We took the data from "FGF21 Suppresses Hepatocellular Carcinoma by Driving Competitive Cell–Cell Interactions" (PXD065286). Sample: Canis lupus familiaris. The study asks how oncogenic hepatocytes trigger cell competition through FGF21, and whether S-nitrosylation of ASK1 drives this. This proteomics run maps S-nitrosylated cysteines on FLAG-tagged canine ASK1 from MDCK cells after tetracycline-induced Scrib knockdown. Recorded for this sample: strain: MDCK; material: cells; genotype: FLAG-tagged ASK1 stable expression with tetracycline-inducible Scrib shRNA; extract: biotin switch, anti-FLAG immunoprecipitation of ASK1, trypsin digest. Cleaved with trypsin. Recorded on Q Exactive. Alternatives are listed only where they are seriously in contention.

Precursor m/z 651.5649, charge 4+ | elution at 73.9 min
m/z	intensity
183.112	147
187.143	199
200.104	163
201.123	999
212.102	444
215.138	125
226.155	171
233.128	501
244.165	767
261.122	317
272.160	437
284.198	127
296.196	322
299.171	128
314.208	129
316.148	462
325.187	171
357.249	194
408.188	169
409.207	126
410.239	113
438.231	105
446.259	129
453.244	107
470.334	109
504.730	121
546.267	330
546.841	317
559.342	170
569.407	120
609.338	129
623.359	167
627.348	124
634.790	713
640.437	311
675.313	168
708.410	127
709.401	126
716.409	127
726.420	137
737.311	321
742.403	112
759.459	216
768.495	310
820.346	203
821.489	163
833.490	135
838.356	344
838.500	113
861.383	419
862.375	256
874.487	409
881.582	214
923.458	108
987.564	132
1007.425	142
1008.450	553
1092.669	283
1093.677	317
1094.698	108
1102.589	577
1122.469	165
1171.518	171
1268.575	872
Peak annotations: 409.21 -> y3 +FDK, 546.27 -> y4 +H, 675.31 -> y5 +E, 861.38 -> y6 +W, 1008.45 -> y7 +F, 504.73 -> y7++, 1171.52 -> y8 +Y, 1268.58 -> y9 +P, 634.79 -> y9++, 737.31 -> b6, 838.36 -> b7 +T, 820.35 -> b7-H2O, 272.16 -> internal TVA, 284.20 -> internal VAL, 296.20 -> internal LTV-H2O, 314.21 -> internal LTV
Suggested sequence: KYSNEDTLTVALPYFWEHFDK 90%
Modified residues: none | Elemental formula: C123H171N27O36 | Calculated mass: 2602.2380 Da | Precursor error: -2.9 ppm | Bonds covered: 9 of 20 | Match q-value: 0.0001
Probably co-isolated: SLDLDSIIAEVK (2+), giving 201.12 -> b2, 316.15 -> b3, 446.26 -> y4, 559.34 -> y5, 759.46 -> y7, 874.49 -> y8, 987.56 -> y9